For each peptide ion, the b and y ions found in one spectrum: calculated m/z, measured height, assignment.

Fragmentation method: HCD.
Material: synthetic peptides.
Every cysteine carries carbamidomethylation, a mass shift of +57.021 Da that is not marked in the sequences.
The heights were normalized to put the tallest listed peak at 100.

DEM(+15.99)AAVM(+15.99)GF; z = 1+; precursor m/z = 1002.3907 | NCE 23
370.143=16% <y3>
392.112=5% <b3>
463.149=15% <b4>
469.212=37% <y4>
534.186=71% <b5>
540.249=17% <y5>
611.286=14% <y6>
633.255=100% <b6>
758.321=11% <y7>
780.290=73% <b7>
837.312=22% <b8>
887.364=1% <y8>

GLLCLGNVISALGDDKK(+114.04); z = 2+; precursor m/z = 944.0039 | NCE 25
171.113=4% <b2>
261.156=17% <y1>
284.197=14% <b3>
389.251=11% <y2>
444.228=24% <b4>
504.278=20% <y3>
557.312=17% <b5>
614.333=9% <b6>
619.305=10% <y4>
665.852=2% <y12²⁺>
676.326=59% <y5>
722.394=4% <y13²⁺>
728.376=7% <b7>
789.410=31% <y6>
802.409=43% <y14²⁺>
827.444=33% <b8>
858.951=36% <y15²⁺>
860.447=28% <y7>
915.493=8% <y16²⁺>
940.528=26% <b9>
947.479=100% <y8>
1027.560=9% <b10>
1060.563=85% <y9>
1098.598=12% <b11>
1159.632=23% <y10>
1211.682=15% <b12>
1268.703=3% <b13>
1273.675=19% <y11>
1330.696=64% <y12>
1383.730=5% <b14>
1443.780=23% <y13>
1498.757=3% <b15>
1603.811=9% <y14>
1626.852=4% <b16>

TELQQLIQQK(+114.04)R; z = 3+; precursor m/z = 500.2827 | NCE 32
175.119=11% <y1>
231.098=32% <b2>
273.161=1% <y3²⁺>
337.191=2% <y4²⁺>
344.182=8% <b3>
393.733=3% <y5²⁺>
417.257=13% <y2>
472.240=9% <b4>
514.304=2% <y7²⁺>
545.315=39% <y3>
600.299=23% <b5>
634.875=3% <y9²⁺>
673.374=100% <y4>
713.383=14% <b6>
786.458=36% <y5>
826.467=2% <b7>
899.542=12% <y6>
1027.601=13% <y7>

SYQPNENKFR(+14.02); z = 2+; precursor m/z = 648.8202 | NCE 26
189.135=2% <y1>
251.103=16% <b2>
336.203=2% <y2>
379.161=13% <b3>
459.743=38% <y7²⁺>
464.298=1% <y3>
523.773=12% <y8²⁺>
578.341=3% <y4>
605.304=3% <y9²⁺>
707.383=2% <y5>
821.426=3% <y6>
918.479=100% <y7>
1046.538=6% <y8>